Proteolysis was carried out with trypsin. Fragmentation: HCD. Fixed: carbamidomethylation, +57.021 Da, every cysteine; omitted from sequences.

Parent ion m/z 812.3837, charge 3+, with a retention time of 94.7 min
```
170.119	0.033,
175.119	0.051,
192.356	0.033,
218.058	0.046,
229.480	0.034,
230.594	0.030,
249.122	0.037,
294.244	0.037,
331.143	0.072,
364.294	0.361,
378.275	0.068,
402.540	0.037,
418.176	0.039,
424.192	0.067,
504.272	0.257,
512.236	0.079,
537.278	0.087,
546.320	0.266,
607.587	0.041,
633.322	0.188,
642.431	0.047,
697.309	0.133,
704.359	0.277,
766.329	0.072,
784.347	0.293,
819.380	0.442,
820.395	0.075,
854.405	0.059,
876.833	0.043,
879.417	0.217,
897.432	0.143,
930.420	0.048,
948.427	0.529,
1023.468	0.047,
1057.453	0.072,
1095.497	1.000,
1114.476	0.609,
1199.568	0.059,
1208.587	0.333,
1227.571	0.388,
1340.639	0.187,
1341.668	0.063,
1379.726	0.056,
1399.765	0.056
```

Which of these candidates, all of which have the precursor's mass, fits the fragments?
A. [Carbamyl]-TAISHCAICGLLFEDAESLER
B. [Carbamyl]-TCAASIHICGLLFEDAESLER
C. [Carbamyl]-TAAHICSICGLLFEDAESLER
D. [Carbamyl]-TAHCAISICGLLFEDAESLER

Pick C, [Carbamyl]-TAAHICSICGLLFEDAESLER.

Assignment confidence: very high
Explained peaks: y1+ = 175.12; internal-CG = 218.06; internal-ICG = 331.14; internal-SICG = 418.18; b4+ = 424.19; y4+ = 504.27; b5+ = 537.28; y5+ = 633.32; b6+ = 697.31; y6+ = 704.36; b7-H2O+ = 766.33; b7+ = 784.35; y7+ = 819.38; b8-H2O+ = 879.42; b8+ = 897.43; y8-H2O+ = 930.42; y8+ = 948.43; b9+ = 1057.45; y9+ = 1095.50; b10+ = 1114.48; a11+ = 1199.57; y10+ = 1208.59; b11+ = 1227.57; b12+ = 1340.64